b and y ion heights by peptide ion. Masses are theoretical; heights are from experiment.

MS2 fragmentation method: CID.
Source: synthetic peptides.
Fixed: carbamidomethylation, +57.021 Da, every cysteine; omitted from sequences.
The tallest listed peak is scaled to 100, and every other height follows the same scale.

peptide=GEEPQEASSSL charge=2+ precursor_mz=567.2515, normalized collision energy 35
187.07: 10 [b(2)+]
219.13: 13 [y(2)+]
306.17: 32 [y(3)+]
316.11: 23 [b(3)+]
393.20: 54 [y(4)+]
413.17: 3 [b(4)+]
464.24: 99 [y(5)+]
541.23: 37 [b(5)+]
593.28: 30 [y(6)+]
670.27: 100 [b(6)+]
721.34: 3 [y(7)+]
741.30: 87 [b(7)+]
818.39: 59 [y(8)+]
828.34: 54 [b(8)+]
915.37: 7 [b(9)+]
947.43: 1 [y(9)+]
1002.40: 11 [b(10)+]

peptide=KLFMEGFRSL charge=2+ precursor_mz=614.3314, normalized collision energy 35
219.13: 1 [y(2)+]
242.19: 8 [b(2)+]
290.17: 1 [y(5)++]
325.17: 1 [b(5)++]
375.24: 5 [y(3)+]
389.25: 7 [b(3)+]
420.21: 1 [y(7)++]
427.22: 1 [b(7)++]
493.74: 3 [y(8)++]
505.27: 20 [b(8)++]
520.30: 9 [b(4)+]
522.30: 7 [y(4)+]
550.28: 14 [y(9)++]
579.32: 48 [y(5)+]
649.34: 12 [b(5)+]
706.36: 3 [b(6)+]
708.37: 42 [y(6)+]
839.41: 48 [y(7)+]
853.43: 3 [b(7)+]
986.48: 100 [y(8)+]
1009.53: 1 [b(8)+]
1096.56: 1 [b(9)+]
1099.56: 49 [y(9)+]

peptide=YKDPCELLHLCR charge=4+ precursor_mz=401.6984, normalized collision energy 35
146.59: 1 [b(2)++]
168.08: 1 [y(2)++]
175.12: 3 [y(1)+]
204.10: 1 [b(3)++]
224.62: 2 [y(3)++]
233.46: 1 [y(5)+++]
252.63: 1 [b(4)++]
271.16: 1 [y(6)+++]
292.17: 6 [b(2)+]
293.15: 19 [y(4)++]
314.17: 1 [y(7)+++]
332.64: 6 [b(5)++]
335.15: 6 [y(2)+]
349.69: 13 [y(5)++]
367.52: 2 [y(8)+++]
386.19: 6 [b(9)+++]
397.16: 1 [b(6)++]
406.23: 2 [y(6)++]
407.19: 9 [b(3)+]
423.88: 1 [b(10)+++]
438.21: 11 [y(10)+++]
448.23: 16 [y(3)+]
453.70: 2 [b(7)++]
470.76: 48 [y(7)++]
477.22: 1 [b(11)+++]
480.91: 100 [y(11)+++]
504.25: 5 [b(4)+]
510.25: 8 [b(8)++]
550.77: 12 [y(8)++]
578.78: 1 [b(9)++]
585.29: 7 [y(4)+]
599.30: 10 [y(9)++]
635.32: 1 [b(10)++]
656.81: 5 [y(10)++]
664.28: 1 [b(5)+]
698.38: 2 [y(5)+]
715.33: 1 [b(11)++]
720.86: 1 [y(11)++]
793.32: 1 [b(6)+]
811.46: 1 [y(6)+]
906.40: 1 [b(7)+]
940.50: 1 [y(7)+]
1019.49: 1 [b(8)+]

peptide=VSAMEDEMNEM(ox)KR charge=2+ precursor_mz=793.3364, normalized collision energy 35
258.14: 6 [b(3)+]
303.21: 3 [y(2)+]
389.19: 2 [b(4)+]
412.69: 1 [y(6)++]
450.25: 11 [y(3)+]
477.21: 7 [y(7)++]
518.23: 9 [b(5)+]
534.73: 12 [y(8)++]
579.29: 13 [y(4)+]
599.25: 16 [y(9)++]
633.25: 23 [b(6)+]
664.77: 61 [y(10)++]
693.33: 40 [y(5)+]
700.29: 100 [y(11)++]
706.28: 7 [b(12)++]
743.80: 71 [y(12)++]
824.38: 38 [y(6)+]
893.34: 4 [b(8)+]
953.42: 75 [y(7)+]
1007.38: 8 [b(9)+]
1068.44: 63 [y(8)+]
1136.42: 9 [b(10)+]
1197.49: 44 [y(9)+]
1283.46: 4 [b(11)+]
1328.53: 12 [y(10)+]
1399.57: 2 [y(11)+]
1411.55: 10 [b(12)+]
1486.60: 2 [y(12)+]

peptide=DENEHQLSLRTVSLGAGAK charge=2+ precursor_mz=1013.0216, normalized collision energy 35
346.21: 6 [y(4)+]
359.12: 1 [b(3)+]
402.23: 1 [y(9)++]
403.23: 18 [y(5)+]
480.29: 1 [y(10)++]
488.16: 3 [b(4)+]
516.31: 5 [y(6)+]
533.74: 1 [b(9)++]
580.34: 3 [y(12)++]
603.35: 27 [y(7)+]
611.79: 2 [b(10)++]
625.22: 16 [b(5)+]
662.32: 3 [b(11)++]
700.91: 6 [y(14)++]
702.41: 10 [y(8)+]
711.85: 7 [b(12)++]
753.28: 39 [b(6)+]
755.37: 9 [b(13)++]
769.44: 44 [y(15)++]
803.46: 16 [y(9)+]
811.91: 9 [b(14)++]
833.97: 9 [y(16)++]
840.42: 26 [b(15)++]
866.36: 27 [b(7)+]
875.94: 31 [b(16)++]
890.99: 53 [y(17)++]
904.45: 52 [b(17)++]
939.97: 49 [b(18)++]
953.40: 9 [b(8)+]
955.51: 100 [y(18)++]
959.56: 37 [y(10)+]
1066.48: 5 [b(9)+]
1072.65: 13 [y(11)+]
1159.68: 43 [y(12)+]
1222.58: 13 [b(10)+]
1272.76: 40 [y(13)+]
1323.63: 5 [b(11)+]
1400.82: 18 [y(14)+]
1422.70: 29 [b(12)+]
1509.73: 7 [b(13)+]
1537.88: 5 [y(15)+]
1622.81: 21 [b(14)+]
1666.92: 1 [y(16)+]
1679.83: 6 [b(15)+]
1750.87: 10 [b(16)+]
1780.97: 1 [y(17)+]
1807.89: 2 [b(17)+]
1878.93: 2 [b(18)+]